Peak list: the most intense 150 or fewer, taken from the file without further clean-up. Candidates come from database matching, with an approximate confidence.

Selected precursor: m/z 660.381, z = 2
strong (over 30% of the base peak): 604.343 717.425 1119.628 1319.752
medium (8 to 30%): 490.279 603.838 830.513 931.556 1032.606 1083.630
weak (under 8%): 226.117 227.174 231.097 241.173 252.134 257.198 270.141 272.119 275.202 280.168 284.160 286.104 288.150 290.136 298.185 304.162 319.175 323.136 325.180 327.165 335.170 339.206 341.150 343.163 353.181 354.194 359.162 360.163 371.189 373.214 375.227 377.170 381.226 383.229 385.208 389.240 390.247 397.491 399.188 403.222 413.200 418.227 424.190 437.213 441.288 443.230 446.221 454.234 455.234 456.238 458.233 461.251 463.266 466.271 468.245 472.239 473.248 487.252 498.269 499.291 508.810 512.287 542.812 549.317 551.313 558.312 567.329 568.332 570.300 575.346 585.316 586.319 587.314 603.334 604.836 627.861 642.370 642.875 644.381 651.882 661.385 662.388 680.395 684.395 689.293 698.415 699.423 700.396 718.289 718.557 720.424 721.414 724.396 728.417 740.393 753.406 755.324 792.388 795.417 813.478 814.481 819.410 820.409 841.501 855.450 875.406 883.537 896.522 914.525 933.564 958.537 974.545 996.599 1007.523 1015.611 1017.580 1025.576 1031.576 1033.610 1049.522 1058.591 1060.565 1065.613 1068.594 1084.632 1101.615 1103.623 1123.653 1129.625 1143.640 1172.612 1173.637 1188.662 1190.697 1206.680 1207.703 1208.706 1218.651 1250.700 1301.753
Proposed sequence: LSSTTLLNTNKK [confident]
Mods: none
Formula: C56H102N16O20
Monoisotopic mass: 1318.7456 Da
Explained intensity: 67%
Cleavages seen: 8 of 11
Observed mass: 1318.747 Da
Marked peaks:
ion	m/z
precursor	1319.752
y10	1119.628
y6	717.425
y5	604.343
y8	931.556
y7	830.513
y11^2	603.838
y9	1032.606
y10-H2O^2	551.313
y9 13C	1033.610
y6-NH3	700.396
b5-H2O	472.239
b3-H2O	270.141
y5-NH3	587.314
b6-H2O	585.316
b4-H2O	371.189
y8-NH3	914.525
y11-H2O	1188.662
b6	603.334
b6-H2O 13C	586.319
y11	1206.680
internal STT	290.136
y6-H2O	699.423
b11	1173.637
y10-H2O	1101.615
b3	288.150
y7-NH3	813.478
b7-H2O	698.415
internal NTNK	458.233
y7-NH3 13C	814.481
y2-H2O	257.198
internal LL	227.174

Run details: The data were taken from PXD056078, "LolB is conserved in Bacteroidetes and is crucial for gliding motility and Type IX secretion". Source species: Flavobacterium johnsoniae. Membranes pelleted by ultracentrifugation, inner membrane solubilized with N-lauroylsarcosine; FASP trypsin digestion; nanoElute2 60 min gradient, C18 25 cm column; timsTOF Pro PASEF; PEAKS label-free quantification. Digestion enzyme: trypsin. What were the spectra measured on? timsTOF Pro.